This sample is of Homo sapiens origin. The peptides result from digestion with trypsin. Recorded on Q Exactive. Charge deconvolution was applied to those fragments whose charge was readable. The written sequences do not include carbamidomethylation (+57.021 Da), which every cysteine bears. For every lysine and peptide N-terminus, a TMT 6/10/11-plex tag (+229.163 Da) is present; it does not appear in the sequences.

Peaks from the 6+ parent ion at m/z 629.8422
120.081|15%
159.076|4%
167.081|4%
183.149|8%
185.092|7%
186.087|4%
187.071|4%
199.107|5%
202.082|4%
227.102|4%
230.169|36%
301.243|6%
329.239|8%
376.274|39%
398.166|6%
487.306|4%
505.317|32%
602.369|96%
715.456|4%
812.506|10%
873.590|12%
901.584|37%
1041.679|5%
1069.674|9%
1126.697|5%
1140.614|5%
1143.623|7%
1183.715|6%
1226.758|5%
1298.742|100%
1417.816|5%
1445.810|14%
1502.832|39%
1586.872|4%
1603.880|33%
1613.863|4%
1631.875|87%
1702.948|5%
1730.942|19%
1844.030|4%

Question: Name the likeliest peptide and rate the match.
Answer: VGGTKPAGGDFGEVLNSAANASATTTEPLPEK
Confidence: almost certain
Other contenders: n/a

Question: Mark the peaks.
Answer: 120.081 immonium F, 159.076 int GT, 186.087 int AN, 187.071 int GE, 199.107 int EP-CO, 202.082 int NS, 227.102 int EP, 230.169 tag ion, 301.243 a1, 329.239 b1, 376.274 y1, 398.166 int PAGGD, 487.306 y2-H2O, 505.317 y2, 602.369 y3, 715.456 y4, 812.506 y5, 873.590 a5, 901.584 b5, 1041.679 a7, 1069.674 b7, 1126.697 b8, 1183.715 b9, 1298.742 b10, 1417.816 a11, 1445.810 b11, 1502.832 b12, 1603.880 a13, 1613.863 b13-H2O, 1631.875 b13, 1702.948 a14, 1730.942 b14, 1844.030 b15